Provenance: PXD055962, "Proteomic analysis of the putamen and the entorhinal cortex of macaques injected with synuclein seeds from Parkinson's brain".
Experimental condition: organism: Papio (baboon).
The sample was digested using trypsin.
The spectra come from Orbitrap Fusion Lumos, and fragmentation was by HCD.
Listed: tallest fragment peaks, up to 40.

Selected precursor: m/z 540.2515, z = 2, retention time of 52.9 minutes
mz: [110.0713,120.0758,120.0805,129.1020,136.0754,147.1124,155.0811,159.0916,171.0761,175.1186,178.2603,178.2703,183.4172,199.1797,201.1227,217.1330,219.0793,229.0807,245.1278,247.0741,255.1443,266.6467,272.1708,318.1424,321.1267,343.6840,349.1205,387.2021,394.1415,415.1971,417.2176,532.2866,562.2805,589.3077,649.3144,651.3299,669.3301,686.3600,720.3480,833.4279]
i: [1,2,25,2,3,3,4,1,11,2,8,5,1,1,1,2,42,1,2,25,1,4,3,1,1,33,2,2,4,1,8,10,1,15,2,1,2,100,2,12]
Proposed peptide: DMFPGPYPR
How sure: 99%
Mods: none
Theoretical neutral mass: 1078.4906 Da
Precursor mass error: -2.0 ppm
Share of listed intensity explained: 86%
Cleavages seen: 6 of 8
Measured neutral mass: 1078.488 Da
Peak labels: 175.1186 y1 | 272.1708 y2 | 532.2866 y4 | 266.6467 y4++ | 589.3077 y5 | 686.3600 y6 | 343.6840 y6++ | 833.4279 y7 | 417.2176 y7++ | 247.0741 b2 | 394.1415 b3 | 255.1443 y2-NH3 | 669.3301 y6-NH3 | 219.0793 a2 | 155.0811 PG internal | 217.1330 FP-CO internal | 245.1278 FP internal | 318.1424 GPY internal | 415.1971 PGPY internal | 120.0805 F immonium | 136.0754 Y immonium